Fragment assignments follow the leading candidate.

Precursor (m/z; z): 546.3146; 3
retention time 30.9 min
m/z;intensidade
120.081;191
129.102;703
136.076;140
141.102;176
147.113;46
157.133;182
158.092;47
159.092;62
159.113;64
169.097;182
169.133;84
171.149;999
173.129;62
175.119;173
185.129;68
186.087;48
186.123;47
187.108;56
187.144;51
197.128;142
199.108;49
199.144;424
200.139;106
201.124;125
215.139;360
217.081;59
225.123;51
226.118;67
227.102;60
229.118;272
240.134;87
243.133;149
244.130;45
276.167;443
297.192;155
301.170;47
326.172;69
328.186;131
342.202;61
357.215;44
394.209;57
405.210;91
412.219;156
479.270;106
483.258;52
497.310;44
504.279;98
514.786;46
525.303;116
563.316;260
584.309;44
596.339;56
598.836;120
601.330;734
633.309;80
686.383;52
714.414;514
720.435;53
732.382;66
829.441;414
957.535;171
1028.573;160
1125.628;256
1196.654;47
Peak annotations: 175.12 [y1] | 276.17 [y2] | 405.21 [y3] | 504.28 [y4] | 601.33 [y5] | 301.17 [y5^2+] | 714.41 [y6] | 829.44 [y7] | 957.54 [y8] | 479.27 [y8^2+] | 1028.57 [y9] | 514.79 [y9^2+] | 1125.63 [y10] | 563.32 [y10^2+] | 1196.65 [y11] | 598.84 [y11^2+] | 199.14 [b2] | 328.19 [b3] | 158.09 [y1-NH3] | 244.13 [y4-NH3^2+] | 584.31 [y5-NH3] | 171.15 [a2] | 141.10 [int. AP-CO] | 157.13 [int. IA-CO] | 169.10 [int. AP] | 169.13 [int. PV-CO] | 185.13 [int. IA] | 197.13 [int. PV] | 200.14 [int. AK] | 201.12 [int. VE-CO] | 215.14 [int. EI-CO] | 225.12 [int. EI-H2O] | 229.12 [int. VE] | 240.13 [int. APA] | 243.13 [int. EI] | 297.19 [int. PAK] | 326.17 [int. DLP] | 342.20 [int. VEI] | 357.22 [int. KDL] | 412.22 [int. PAKD] | 525.30 [int. PAKDL]
First choice: VVEIAPAKDLPVETR
Assignment confidence: weak
Competing matches: VVELAPAKDLPVETR [very weak]

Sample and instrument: Sample details: organism: Alternaria alternata; material: resting conidia. enzyme=trypsin. Spectra from Q Exactive.